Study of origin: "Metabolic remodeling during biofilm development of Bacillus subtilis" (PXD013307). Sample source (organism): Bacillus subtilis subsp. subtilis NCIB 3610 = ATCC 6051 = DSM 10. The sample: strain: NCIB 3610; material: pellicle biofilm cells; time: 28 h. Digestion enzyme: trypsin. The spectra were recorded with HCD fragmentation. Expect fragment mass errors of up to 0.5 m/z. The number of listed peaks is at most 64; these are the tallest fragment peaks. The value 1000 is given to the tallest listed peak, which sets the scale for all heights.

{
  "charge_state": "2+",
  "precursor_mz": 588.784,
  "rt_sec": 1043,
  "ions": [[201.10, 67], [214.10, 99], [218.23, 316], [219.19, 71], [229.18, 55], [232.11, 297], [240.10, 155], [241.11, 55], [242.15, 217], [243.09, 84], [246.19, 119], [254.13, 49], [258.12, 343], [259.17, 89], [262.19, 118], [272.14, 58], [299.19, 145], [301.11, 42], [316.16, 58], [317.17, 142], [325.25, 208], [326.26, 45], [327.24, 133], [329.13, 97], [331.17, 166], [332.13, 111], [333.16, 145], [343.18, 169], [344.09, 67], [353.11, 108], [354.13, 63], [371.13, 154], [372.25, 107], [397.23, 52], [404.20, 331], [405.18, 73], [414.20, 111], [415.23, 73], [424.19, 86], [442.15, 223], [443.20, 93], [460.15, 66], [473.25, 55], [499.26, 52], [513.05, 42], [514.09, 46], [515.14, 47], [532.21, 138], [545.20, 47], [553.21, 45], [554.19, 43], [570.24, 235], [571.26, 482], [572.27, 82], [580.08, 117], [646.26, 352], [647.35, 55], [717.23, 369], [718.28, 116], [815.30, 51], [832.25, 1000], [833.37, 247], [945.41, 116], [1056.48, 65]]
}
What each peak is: 262.19 = y2, 333.16 = y3, 404.20 = y4, 532.21 = y5, 646.26 = y6, 717.23 = y7, 832.25 = y8, 945.41 = y9, 473.25 = y9^2+, 545.20 = y11^2+, 232.11 = b3, 460.15 = b5, 316.16 = y3-NH3, 515.14 = y5-NH3, 815.30 = y8-NH3, 214.10 = b3-H2O, 327.24 = b4-H2O, 442.15 = b5-H2O, 317.17 = a4, 580.08 = p-H2O^2+, 405.18 = y4 M+1, 443.20 = b5-H2O M+1, 647.35 = y6 M+1, 718.28 = y7 M+1, 833.37 = y8 M+1
Candidate peptides: {"SGSIDANQAASR": 0.99}
Modified residues: none; Chemical formula: C45H77N17O20; Matched intensity: 50%; Cleavages seen: 9 of 11; Protein match: Polyketide synthase PksN (pksN, O31782); Order not shown by the fragments: G2-S3, S11-R12